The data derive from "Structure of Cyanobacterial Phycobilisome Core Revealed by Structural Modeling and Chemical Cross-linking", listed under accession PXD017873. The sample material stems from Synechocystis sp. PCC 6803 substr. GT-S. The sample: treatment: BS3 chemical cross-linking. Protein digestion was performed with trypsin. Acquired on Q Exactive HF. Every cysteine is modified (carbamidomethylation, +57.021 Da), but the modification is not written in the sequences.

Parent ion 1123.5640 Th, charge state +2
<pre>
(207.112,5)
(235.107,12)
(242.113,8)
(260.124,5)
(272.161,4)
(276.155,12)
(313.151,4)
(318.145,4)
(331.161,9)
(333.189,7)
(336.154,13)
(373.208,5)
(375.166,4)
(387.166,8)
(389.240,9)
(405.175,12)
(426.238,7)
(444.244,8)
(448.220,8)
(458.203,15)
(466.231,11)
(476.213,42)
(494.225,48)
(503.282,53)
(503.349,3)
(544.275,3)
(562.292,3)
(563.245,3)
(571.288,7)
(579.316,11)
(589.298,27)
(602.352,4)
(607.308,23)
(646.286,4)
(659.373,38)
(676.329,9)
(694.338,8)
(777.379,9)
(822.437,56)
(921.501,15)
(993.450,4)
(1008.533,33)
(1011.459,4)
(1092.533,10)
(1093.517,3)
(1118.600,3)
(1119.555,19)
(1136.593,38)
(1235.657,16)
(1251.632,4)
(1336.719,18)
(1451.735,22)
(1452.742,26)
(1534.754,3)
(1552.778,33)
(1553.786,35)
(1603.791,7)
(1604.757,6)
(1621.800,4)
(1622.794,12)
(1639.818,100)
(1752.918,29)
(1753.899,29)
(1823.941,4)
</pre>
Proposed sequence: AYTSAISTDTVQSVYGVNLEK [99%]
Mods: none
Elemental formula: C98H156N24O36
Precursor error: +0.9 ppm
Bonds covered: 18 of 20
Observed mass: 2245.113 Da
Order not shown by the fragments: A1-Y2, E20-K21
Peak assignments: 1639.818 -> y15, 822.437 -> y7, 503.282 -> y4, 494.225 -> b5, 476.213 -> b5-H2O, 659.373 -> y6, 1136.593 -> y10, 1553.786 -> y14 isotope, 1552.778 -> y14, 1008.533 -> y9, 1752.918 -> y16, 589.298 -> b6-H2O, 1452.742 -> y13 isotope, 607.308 -> b6, 1451.735 -> y13, 1119.555 -> y10-NH3, 1336.719 -> y12, 1235.657 -> y11, 921.501 -> y8, 336.154 -> b3, 235.107 -> b2, 1622.794 -> y15-NH3, 405.175 -> b4-H2O, 276.155 -> y2, 579.316 -> a6, 466.231 -> a5, 1092.533 -> b11-H2O, 676.329 -> b7-H2O, 777.379 -> b8-H2O, 389.240 -> y3, 694.338 -> b7, 242.113 -> internal-TSA-H2O, 373.208 -> internal-TSAI, 207.112 -> a2, 260.124 -> internal-TSA, 1823.941 -> y17, 318.145 -> b3-H2O, 1621.800 -> y15-H2O, 272.161 -> internal-SAI, 993.450 -> b10-H2O, 602.352 -> y5, 1011.459 -> b10